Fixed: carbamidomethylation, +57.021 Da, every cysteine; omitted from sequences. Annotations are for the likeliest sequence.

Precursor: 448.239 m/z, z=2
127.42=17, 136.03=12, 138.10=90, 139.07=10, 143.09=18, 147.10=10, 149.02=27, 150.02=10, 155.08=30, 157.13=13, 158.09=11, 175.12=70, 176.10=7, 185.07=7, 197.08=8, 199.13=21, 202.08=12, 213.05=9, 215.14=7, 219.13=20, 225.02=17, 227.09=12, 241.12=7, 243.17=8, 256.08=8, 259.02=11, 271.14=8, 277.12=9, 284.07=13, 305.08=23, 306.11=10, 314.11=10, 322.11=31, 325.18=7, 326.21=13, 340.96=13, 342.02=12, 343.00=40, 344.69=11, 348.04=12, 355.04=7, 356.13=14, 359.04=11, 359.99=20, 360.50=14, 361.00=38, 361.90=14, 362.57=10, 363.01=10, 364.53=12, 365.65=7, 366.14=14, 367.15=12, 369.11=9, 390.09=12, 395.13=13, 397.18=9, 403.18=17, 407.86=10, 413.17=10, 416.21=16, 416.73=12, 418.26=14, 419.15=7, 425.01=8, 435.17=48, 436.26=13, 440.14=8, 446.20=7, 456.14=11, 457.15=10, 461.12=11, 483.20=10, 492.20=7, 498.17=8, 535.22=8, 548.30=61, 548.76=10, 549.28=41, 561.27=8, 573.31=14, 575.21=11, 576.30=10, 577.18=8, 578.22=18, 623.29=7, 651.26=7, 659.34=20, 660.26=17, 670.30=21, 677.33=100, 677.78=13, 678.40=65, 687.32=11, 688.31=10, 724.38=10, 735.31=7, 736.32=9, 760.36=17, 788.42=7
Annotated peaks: y1 175.12, b2 219.13, y2-NH3 305.08, y2 322.11, b3 348.04, y3 435.17, y3 iso1 436.26, b4 461.12, y4 548.30, y5-H2O 659.34, y5 677.33
Best candidate: AM(+15.99)ELLFR - 99%
Elemental formula: C40H66N10O11S
Calculated mass: 894.4633 Da
Explained intensity: 25%
Bonds covered: 5 of 6
Protein's organism: Trichodesmium erythraeum
Neutral mass: 894.463 Da

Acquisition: Sample organism: Trichodesmium erythraeum IMS101. The peptides come from proteins digested with trypsin. Note that the instrument was Orbitrap Fusion. Fragment masses are of low resolution, good to about 0.5 m/z.